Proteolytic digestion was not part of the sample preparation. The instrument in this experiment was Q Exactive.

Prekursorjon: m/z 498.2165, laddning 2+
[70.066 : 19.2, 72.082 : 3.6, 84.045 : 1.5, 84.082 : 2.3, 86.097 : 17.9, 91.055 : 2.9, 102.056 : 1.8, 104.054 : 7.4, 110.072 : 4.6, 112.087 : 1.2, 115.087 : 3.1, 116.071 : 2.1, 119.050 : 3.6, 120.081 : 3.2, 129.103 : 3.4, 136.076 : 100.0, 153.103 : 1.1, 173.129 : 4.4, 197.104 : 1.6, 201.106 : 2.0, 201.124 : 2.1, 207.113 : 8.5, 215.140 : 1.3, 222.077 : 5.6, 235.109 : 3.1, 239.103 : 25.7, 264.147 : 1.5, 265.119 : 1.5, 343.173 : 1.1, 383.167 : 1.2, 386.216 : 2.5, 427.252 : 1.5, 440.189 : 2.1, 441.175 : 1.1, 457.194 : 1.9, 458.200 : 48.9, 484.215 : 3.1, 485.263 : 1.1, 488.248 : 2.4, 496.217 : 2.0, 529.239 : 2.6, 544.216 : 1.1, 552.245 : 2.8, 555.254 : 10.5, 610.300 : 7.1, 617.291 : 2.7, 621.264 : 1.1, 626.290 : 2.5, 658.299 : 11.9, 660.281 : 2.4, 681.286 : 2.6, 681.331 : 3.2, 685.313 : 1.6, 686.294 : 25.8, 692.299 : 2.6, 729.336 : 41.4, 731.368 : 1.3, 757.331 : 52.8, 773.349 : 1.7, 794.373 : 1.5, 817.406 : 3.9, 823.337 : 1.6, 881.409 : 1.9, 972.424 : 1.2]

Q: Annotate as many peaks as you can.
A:
mz,ion
136.076,Imm-Y
757.331,b(7)
458.200,b(4)
729.336,a(7)
686.294,b(6)
239.103,y(2)
70.066,Imm-P
658.299,a(6)
555.254,b(5)
207.113,int. AY-CO
104.054,Imm-M
235.109,int. AY
440.189,b(4)-H2O
102.056,Imm-E
197.104,b(2)-NH3
84.045,Imm-E-H2O
112.087,Imm-R-NH3
343.173,b(3)

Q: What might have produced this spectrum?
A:
* GREDPMAYG - 99%

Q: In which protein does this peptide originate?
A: Ameloblastin (AMBN, Q9NP70), residues 268 to 276.